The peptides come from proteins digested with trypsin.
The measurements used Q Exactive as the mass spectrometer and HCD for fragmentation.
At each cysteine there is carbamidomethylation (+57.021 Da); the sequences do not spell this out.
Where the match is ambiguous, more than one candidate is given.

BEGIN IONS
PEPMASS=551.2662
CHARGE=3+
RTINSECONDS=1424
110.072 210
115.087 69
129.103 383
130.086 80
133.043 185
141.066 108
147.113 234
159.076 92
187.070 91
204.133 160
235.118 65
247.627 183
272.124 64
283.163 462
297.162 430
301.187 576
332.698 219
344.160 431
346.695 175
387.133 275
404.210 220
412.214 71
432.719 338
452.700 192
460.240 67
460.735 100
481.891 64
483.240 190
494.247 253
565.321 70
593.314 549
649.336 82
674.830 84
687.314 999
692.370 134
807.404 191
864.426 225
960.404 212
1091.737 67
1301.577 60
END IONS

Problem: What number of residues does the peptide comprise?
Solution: The peptide has 15 residues.

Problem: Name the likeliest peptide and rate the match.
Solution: HREAVVDGTPCEPGK [secure, 99%]

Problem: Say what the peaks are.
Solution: [(110.072, "H immonium"), (129.103, "y1-18"), (130.086, "y1-17"), (133.043, "C(cam) immonium"), (141.066, "GT-18 internal"), (147.113, "y1"), (159.076, "GT internal"), (204.133, "y2"), (247.627, "b4^2+"), (272.124, "VDG internal"), (297.162, "b5^2+"), (301.187, "y3"), (344.160, "y6^2+"), (346.695, "b6^2+"), (387.133, "PCE internal"), (404.210, "b7^2+"), (412.214, "y4-18"), (432.719, "b8^2+"), (483.240, "b9^2+"), (494.247, "b4"), (565.321, "a5"), (593.314, "b5"), (687.314, "y6"), (692.370, "b6"), (807.404, "b7"), (864.426, "b8"), (960.404, "y9")]

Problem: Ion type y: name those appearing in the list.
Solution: y1, y2, y3, y6 and y9.

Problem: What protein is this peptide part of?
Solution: Papilin (PAPLN, F6WT57), residues 131 to 145; it is shared, with other genes numbering 1.

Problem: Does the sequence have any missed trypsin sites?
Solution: The sequence shows 1: after R2.